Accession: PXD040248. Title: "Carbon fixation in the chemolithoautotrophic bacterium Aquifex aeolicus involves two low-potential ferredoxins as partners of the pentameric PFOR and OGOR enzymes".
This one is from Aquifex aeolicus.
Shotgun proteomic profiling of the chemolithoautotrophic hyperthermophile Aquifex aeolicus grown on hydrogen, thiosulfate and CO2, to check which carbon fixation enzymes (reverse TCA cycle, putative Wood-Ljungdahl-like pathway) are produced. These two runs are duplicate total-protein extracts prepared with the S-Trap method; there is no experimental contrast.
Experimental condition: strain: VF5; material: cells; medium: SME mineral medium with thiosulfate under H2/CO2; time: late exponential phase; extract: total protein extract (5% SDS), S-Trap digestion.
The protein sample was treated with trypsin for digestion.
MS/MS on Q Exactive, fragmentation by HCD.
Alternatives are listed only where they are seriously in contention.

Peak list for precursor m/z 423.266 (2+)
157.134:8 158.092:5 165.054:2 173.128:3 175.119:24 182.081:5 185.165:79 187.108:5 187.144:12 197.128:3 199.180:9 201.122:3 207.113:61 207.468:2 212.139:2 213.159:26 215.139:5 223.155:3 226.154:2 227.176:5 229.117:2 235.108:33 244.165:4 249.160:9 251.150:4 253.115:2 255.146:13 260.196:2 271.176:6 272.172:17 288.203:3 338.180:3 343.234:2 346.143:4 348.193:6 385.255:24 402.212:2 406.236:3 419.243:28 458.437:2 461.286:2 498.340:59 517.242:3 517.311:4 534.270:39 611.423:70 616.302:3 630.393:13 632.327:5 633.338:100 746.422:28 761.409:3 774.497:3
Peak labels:
ion	m/z
y1	175.119
y2	272.172
y3	385.255
y4	498.340
y5	611.423
b2	235.108
b3	348.193
y1-NH3	158.092
y2-NH3	255.146
a2	207.113
LL-CO internal	199.180
LL internal	227.176
Possible peptides:
1. AYLLIPR | 99%
Chemical formula: C41H68N10O9
Calculated mass: 844.5171 Da
Share of listed intensity explained: 42%
Bond coverage: 5 of 6
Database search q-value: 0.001
From protein: 2-oxoglutarate:ferredoxin oxidoreductase (aq_1166, O67228)
Protein's organism: Aquifex aeolicus
Cleavage: one end was not made by the enzyme
Stretches of unproven order: A1-Y2